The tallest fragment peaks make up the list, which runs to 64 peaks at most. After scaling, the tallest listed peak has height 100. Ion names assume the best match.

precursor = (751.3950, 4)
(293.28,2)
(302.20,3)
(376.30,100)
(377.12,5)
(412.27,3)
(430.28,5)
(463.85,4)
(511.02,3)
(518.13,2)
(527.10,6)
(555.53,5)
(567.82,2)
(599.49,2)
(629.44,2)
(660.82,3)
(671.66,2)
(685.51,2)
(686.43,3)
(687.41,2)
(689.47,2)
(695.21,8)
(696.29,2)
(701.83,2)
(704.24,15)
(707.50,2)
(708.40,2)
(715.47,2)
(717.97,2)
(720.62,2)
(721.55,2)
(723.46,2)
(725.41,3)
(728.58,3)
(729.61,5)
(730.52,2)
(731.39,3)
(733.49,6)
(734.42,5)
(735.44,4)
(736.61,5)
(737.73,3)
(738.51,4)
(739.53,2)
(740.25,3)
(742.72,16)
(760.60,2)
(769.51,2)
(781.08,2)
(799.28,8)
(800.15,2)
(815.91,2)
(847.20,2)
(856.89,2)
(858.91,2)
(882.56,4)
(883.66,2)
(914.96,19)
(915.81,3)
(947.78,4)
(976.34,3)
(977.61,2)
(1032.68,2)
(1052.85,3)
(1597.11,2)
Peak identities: 430.28: y4, 555.53: y12(2+), 704.24: y15(2+) +PLS, 760.60: y16(2+) +L, 882.56: b9, 742.72: b15(2+), 947.78: b19(2+), 376.30: b8-18(2+), 733.49: b15-18(2+), 883.66: b9 isotope
Peptide: GPDAAPFLLGLSTNELPLSGPPTGAAQPSAR
How sure: 0.90
PTMs: none
Molecular formula: C133H212N36O43
Theoretical neutral mass: 3001.5509 Da
Share of listed intensity explained: 49%
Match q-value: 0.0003
Species: Mus musculus
Order taken from the database: G1-L9, G10-E15, P17-S19, G20-Q27, P28-R31

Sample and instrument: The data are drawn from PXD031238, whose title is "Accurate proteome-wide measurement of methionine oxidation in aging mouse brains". Sample species: Mus musculus. Experimental condition: strain: C57BL/6; material: brain cortex. The sample was digested using trypsin. The mass spectrometer used was Orbitrap Fusion Lumos, with CID as the fragmentation method. Expect fragment mass errors of up to 0.5 m/z.